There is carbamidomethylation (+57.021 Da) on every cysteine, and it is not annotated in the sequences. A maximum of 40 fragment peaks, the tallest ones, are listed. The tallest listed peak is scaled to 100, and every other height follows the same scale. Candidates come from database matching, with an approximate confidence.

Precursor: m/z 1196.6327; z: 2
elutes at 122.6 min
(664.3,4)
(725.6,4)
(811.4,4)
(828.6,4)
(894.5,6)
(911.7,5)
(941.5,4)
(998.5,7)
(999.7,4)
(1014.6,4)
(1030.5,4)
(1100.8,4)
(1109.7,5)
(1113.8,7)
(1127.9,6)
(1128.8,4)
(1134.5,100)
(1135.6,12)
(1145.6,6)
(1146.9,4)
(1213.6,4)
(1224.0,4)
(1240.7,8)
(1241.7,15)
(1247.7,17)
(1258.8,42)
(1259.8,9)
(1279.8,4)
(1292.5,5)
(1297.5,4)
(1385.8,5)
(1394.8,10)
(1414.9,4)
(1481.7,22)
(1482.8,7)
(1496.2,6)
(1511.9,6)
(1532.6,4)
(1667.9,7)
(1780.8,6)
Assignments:
725.6  b7
894.5  b8-NH3
911.7  b8
998.5  b9
1134.5  y10
1135.6  y10 M+1
1145.6  b10
1240.7  b11-H2O
1241.7  b11-NH3
1247.7  y11
1258.8  b11
1259.8  b11 M+1
1394.8  y12
1481.7  y13
1482.8  y13 M+1
1511.9  b14
1667.9  y14
1780.8  y15
Hits:
#1 LLNSAILWSFIPGVDNYDLNK (probable)
PTMs: none
Error: +1.4 ppm
Intensity explained: 75%
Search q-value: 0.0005
Protein match: DUF31 domain-containing protein (mhp244, Q601F8)
Protein positions: 147-167
Residues the ladder does not order: L1-I6, P12-V14, D15-K21

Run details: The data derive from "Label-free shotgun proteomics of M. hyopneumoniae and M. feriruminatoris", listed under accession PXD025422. Species listed for the study: Mesomycoplasma hyopneumoniae 232 and Mycoplasma feriruminatoris. Sample conditions: strain: 232; material: cells; medium: Hayflick medium without glucose with 0.5% sodium pyruvate; time: 48 h growth. The digesting enzyme was trypsin. Acquisition details: instrument LTQ Orbitrap Velos, fragmentation CID. MS2 resolution: low (0.5 m/z tolerance).